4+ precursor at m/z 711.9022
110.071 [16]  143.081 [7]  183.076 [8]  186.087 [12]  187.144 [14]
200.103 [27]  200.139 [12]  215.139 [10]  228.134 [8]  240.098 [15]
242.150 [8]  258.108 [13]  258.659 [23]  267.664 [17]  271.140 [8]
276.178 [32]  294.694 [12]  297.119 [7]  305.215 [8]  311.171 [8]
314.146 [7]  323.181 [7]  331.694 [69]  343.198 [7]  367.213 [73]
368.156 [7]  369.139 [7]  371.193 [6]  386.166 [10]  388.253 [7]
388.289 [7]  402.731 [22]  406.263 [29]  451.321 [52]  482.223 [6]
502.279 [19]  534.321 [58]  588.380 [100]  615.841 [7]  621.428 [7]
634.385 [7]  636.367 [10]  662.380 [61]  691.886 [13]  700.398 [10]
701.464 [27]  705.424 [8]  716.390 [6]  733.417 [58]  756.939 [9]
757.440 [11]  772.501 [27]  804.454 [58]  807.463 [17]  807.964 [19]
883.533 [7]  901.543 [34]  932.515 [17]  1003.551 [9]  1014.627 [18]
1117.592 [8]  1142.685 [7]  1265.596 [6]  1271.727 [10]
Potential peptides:
1) [TMTpro]-TQQAAQANITLQEQIEAIHK[TMTpro] via the M+1 peak, 90%
PTMs: a TMTpro tag on the N-terminus and a TMTpro tag on K20 | Molecular formula: C111[13C]14H209N31[15N]4O39 | Calculated mass: 2842.5798 Da | Explained intensity: 73% | Bond coverage: 19 of 19 | Protein match: Splicing factor 3A subunit 1 (SF3A1, Q15459) | Organism: Homo sapiens | Residues the ladder does not order: none
Assigned peaks:
mz,ion
110.071,H immonium
143.081,int AA
186.087,int AN
187.144,int IT-CO
200.103,int QA
200.139,int NI-CO
215.139,int IT
228.134,int NI
240.098,int QE-H2O
242.150,int LQ
258.108,int QE
271.140,int QAA
294.694,y2++
305.215,tag ion
314.146,int QAN
343.198,int TLQ
368.156,int QEQ-H2O
371.193,int LQE
386.166,int QEQ
406.263,b1+
451.321,y1+
534.321,b2+
588.380,y2+
634.385,a3+
636.367,y8++
662.380,b3+
691.886,y9-NH3++
700.398,y9++
701.464,y3+
705.424,a4+
716.390,b4-NH3+
733.417,b4+
756.939,y10++
757.440,y10++ iso1
772.501,y4+
804.454,b5+
807.463,y11++
807.964,y11++ iso1
883.533,y5-H2O+
901.543,y5+
932.515,b6+
1003.551,b7+
1014.627,y6+
1117.592,b8+
1142.685,y7+
1271.727,y8+

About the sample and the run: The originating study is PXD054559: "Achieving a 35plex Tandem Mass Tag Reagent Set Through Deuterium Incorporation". The sample was obtained from Homo sapiens. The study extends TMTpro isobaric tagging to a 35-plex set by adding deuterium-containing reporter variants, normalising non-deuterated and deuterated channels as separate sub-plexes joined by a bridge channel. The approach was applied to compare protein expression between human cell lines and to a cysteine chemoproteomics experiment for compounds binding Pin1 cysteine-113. Experimental condition: material: cells. Digest: trypsin. MS/MS fragmentation: HCD.